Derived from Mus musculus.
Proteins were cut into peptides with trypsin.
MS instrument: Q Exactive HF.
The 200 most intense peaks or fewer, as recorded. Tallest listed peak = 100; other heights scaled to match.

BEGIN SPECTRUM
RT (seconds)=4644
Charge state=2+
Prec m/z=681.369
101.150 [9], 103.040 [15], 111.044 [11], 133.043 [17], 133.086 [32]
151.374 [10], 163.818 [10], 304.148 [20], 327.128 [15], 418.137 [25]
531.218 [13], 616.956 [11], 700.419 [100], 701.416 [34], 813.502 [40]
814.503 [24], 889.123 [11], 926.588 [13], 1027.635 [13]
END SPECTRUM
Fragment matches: 700.42: y5; 813.50: y6 +I; 926.59: y7 +I; 1027.64: y8 +T; 418.14: b4-H2O; 531.22: b5-H2O; 133.04: C(cam) immonium; 701.42: y5 iso1; 814.50: y6 iso1
Rank 1: SSC[Carbamidomethyl]TIIPLMK[Propionyl]R
How sure: low
Other contenders: none in contention